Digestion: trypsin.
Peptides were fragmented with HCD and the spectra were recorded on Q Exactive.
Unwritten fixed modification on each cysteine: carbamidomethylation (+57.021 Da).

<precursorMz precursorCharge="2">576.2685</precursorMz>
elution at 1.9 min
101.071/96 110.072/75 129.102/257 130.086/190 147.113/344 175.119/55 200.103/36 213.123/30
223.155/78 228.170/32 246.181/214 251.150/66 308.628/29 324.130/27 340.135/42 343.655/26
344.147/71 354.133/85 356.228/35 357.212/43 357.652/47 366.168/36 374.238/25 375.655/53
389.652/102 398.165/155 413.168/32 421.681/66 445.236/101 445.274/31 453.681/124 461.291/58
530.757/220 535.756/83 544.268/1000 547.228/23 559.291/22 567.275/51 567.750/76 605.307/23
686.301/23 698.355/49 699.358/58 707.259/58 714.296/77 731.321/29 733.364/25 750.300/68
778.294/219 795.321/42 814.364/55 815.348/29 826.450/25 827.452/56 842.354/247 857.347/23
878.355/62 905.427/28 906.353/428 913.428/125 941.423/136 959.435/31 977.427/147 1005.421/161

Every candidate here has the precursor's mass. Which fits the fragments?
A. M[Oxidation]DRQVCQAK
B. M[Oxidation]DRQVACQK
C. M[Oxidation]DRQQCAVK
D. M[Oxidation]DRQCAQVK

Option: D; peptide: M[Oxidation]DRQCAQVK. Matching b and y ions: 6 for A, 6 for B, 9 for C and 15 for D.

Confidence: 99%
Labelled peaks:
147.11  y1
246.18  y2
374.24  y3
445.27  y4
605.31  y5
733.36  y6
445.24  y7++
547.23  b4
707.26  b5
354.13  b5++
778.29  b6
389.65  b6++
906.35  b7
453.68  b7++
1005.42  b8
129.10  y1-H2O
130.09  y1-NH3
228.17  y2-H2O
356.23  y3-H2O
357.21  y3-NH3
714.30  b6-CH4SO
842.35  b7-CH4SO
941.42  b8-CH4SO
750.30  a6
878.36  a7
977.43  a8
544.27  prec-CH4SO++
567.75  prec-NH3++
101.07  imm(Q)